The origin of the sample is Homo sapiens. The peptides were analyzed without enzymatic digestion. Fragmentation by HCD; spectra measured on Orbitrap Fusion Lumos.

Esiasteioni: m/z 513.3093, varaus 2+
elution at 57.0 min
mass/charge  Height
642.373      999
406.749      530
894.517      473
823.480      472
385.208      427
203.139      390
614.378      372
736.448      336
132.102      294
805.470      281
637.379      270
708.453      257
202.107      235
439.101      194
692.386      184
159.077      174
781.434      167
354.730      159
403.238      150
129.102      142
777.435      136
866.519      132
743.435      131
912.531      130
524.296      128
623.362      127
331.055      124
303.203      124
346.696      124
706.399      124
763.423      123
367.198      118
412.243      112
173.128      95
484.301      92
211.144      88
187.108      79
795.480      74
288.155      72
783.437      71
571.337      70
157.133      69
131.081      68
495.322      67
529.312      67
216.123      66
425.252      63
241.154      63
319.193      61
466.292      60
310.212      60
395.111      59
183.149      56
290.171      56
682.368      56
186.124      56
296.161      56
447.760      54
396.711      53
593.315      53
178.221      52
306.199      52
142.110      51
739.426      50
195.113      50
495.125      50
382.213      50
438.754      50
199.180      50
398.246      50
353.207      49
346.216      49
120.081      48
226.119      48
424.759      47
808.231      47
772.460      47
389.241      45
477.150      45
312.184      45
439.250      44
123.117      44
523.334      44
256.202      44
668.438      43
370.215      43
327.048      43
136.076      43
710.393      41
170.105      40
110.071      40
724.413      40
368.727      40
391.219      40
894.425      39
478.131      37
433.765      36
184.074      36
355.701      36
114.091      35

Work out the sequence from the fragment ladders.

Precursor: m/z 513.3093; charge: 2+; neutral mass: 1024.604 Da.

The y ions, taken from the C-terminus, build up from water plus a proton (19.018):
y1 132.102: +113.084 = L/I
y2 203.139: +71.037 = A
y3 290.171: +87.032 = S
y4 389.241: +99.070 = V
y ion 912.531: +523.290 = an open gap
Whole peptide (MH+) minus the last y ion: 113.08 = L/I

b ladder as read from the N-terminus, with a proton (1.007) as the base:
b2 211.144: +210.137 = possibly L/I + P
b ion 523.334: +312.190 = maybe R + R
b ion 637.379: +114.045 = N
b ion 736.448: +99.069 = V
b ion 823.480: +87.032 = S
b ion 894.517: +71.037 = A
Last b -> MH+ - H2O (whole peptide): 113.08 = L/I

Joining the ladders at b 211.144 and y 912.531: 97.06 = P

Together the steps give LP[312.190]NVSAL, with each open stretch written as its mass. L stands for leucine or isoleucine, which have the same mass.

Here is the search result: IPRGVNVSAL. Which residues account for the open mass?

The gap of 312.190 is RGV, calculated 312.191.
Whole peptide: calculated 1024.603 Da, measured 1024.604.

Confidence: 99%
Assignments: b9 at 894.517 | b8 at 823.480 | y2 at 203.139 | b7 at 736.448 | y1 at 132.102 | b8-H2O at 805.470 | b6 at 637.379 | a7 at 708.453 | b8-H2O^2 at 403.238 | a9 at 866.519 | y9 at 912.531 | internal PRGVN at 524.296 | internal PRGVNV at 623.362 | b8^2 at 412.243 | b2 at 211.144 | a8 at 795.480 | b6^2 at 319.193 | a2 at 183.149 | y3 at 290.171 | b9^2 at 447.760 | b9-H2O^2 at 438.754 | y4 at 389.241 | b9-NH3^2 at 439.250 | b5 at 523.334 | b7^2 at 368.727 | y1-H2O at 114.091